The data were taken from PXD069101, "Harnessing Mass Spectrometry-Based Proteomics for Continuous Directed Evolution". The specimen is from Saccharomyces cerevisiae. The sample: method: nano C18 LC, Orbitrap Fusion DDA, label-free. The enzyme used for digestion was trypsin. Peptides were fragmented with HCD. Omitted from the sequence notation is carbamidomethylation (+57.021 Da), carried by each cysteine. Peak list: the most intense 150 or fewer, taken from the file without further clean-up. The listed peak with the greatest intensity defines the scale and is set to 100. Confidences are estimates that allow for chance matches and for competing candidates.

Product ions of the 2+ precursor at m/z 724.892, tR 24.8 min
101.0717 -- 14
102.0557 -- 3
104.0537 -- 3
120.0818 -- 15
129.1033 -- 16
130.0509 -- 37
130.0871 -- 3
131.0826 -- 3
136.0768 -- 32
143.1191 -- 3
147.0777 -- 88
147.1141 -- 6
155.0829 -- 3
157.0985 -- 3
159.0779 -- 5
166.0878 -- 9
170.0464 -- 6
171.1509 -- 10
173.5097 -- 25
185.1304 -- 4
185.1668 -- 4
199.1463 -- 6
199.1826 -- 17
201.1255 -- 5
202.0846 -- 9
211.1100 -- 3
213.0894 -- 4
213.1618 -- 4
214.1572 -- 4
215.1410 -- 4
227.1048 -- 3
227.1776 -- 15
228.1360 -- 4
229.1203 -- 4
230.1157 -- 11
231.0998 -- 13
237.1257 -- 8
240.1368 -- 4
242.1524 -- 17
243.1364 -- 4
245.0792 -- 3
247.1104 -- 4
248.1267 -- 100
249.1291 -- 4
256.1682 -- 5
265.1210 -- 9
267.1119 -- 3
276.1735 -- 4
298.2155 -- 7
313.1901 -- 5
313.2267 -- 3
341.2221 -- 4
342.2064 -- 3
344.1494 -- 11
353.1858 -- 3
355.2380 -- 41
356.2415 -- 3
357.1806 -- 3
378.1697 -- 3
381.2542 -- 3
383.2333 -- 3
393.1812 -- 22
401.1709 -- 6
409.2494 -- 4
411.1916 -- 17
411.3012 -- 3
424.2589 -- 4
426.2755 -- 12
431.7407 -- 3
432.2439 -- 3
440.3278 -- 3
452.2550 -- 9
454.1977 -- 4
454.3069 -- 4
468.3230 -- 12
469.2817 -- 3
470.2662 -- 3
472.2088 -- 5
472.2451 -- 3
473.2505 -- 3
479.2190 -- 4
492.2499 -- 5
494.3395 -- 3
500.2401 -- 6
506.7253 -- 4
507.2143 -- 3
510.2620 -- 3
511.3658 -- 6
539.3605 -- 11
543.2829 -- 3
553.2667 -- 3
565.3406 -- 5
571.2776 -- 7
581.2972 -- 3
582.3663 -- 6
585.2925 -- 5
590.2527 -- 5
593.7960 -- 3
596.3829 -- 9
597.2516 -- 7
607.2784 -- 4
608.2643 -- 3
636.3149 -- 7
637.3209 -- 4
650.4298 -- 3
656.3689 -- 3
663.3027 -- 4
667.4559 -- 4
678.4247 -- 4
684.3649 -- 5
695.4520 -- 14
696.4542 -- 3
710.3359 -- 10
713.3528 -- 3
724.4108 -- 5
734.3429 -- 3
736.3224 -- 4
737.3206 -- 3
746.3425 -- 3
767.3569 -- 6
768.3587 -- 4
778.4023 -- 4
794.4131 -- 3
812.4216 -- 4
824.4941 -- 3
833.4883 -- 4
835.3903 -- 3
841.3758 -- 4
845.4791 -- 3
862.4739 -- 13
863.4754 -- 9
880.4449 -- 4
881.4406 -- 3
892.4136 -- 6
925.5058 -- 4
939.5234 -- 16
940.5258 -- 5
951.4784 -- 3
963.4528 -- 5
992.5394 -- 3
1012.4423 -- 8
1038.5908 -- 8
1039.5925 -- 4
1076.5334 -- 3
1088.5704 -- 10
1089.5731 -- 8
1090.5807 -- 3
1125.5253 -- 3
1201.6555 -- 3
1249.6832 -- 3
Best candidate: LLQLAGVEDVYTQ
Conf.: confident, 99%
Formula: C65H105N15O22
Theoretical neutral mass: 1447.7559 Da
Source protein: Small ribosomal subunit protein uS5 (RPS2, P25443)
Protein positions: 187-199
Specificity: one end was not made by the enzyme
Order not fixed by the main ion series: none
Annotated peaks:
Q immonium 101.0717
E immonium 102.0557
internal GV-CO 129.1033
y1-NH3 130.0509
Y immonium 136.0768
y1 147.0777
internal GV 157.0985
internal LA 185.1304
a2 199.1826
internal VE-CO 201.1255
internal VE-H2O 211.1100
internal LQ-CO 214.1572
b2 227.1776
internal AGV 228.1360
internal VE 229.1203
y2-H2O 230.1157
y2-NH3 231.0998
internal YT-CO 237.1257
internal LQ 242.1524
internal ED 245.0792
internal YT-H2O 247.1104
y2 248.1267
y2 isotope 249.1291
internal YT 265.1210
internal QLA 313.1901
internal LAGV 341.2221
internal VED 344.1494
b3 355.2380
b3 isotope 356.2415
internal AGVE 357.1806
internal DVY 378.1697
y3-H2O 393.1812
internal GVED 401.1709
y3 411.1916
internal LQLA 426.2755
a4 440.3278
b4 468.3230
internal DVYT 479.2190
y4-H2O 492.2499
internal EDVY 507.2143
y4 510.2620
a5 511.3658
b5 539.3605
b6 596.3829
y5-H2O 607.2784
y5-NH3 608.2643
a7 667.4559
b7-NH3 678.4247
b7 695.4520
b7 isotope 696.4542
y6-H2O 736.3224
y6-H2O isotope 737.3206
b8 824.4941
y7-H2O 835.3903
y8-H2O 892.4136
b9 939.5234
b9 isotope 940.5258
y9-H2O 963.4528
b10 1038.5908
b10 isotope 1039.5925
y10-H2O 1076.5334
b11 1201.6555